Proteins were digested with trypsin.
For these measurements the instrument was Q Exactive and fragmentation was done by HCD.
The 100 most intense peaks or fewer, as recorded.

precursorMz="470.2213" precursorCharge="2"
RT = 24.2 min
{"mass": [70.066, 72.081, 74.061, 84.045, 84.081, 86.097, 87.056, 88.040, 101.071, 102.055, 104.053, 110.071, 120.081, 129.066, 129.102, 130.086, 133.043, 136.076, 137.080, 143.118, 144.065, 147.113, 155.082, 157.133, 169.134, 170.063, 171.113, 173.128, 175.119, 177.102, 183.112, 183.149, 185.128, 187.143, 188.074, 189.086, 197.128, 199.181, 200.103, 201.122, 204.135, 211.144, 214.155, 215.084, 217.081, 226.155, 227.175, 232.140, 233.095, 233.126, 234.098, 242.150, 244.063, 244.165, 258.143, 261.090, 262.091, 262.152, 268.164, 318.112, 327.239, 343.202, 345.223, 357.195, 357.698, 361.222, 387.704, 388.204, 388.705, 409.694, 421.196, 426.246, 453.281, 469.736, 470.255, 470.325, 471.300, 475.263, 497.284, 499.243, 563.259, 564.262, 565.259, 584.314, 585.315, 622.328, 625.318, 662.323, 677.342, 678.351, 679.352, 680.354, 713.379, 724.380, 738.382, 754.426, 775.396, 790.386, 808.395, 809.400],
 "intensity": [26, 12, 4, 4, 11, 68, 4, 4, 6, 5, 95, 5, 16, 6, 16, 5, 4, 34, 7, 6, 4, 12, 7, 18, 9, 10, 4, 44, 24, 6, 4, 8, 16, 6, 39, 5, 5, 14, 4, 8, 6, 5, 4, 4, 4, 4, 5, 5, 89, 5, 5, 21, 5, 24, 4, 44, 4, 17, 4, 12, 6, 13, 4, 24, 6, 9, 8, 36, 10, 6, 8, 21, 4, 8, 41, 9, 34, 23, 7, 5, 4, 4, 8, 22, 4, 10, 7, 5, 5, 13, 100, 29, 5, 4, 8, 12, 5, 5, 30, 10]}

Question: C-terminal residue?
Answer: Arginine (R).

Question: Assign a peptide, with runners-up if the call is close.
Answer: MEGFNVSR
Match confidence: 99%
Runners-up: none found

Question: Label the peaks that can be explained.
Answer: 679.352 y6, 104.053 M immonium, 233.095 a2, 261.090 b2, 808.395 y7, 680.354 y6 M+1, 175.119 y1, 475.263 y4, 262.152 y2, 120.081 F immonium, 318.112 b3, 72.081 V immonium, 809.400 y7 M+1, 622.328 y5, 361.222 y3, 790.386 y7-H2O, 102.055 E immonium, 234.098 a2 M+1, 662.323 y6-NH3, 87.056 N immonium, 84.045 E-H2O immonium, 262.091 b2 M+1

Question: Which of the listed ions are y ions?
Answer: y1, y2, y3, y4, y5, y6 and y7.

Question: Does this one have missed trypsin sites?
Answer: No.

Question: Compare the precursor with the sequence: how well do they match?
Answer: The calculated m/z equals 470.2213; accordingly, the error equals 0.0 ppm.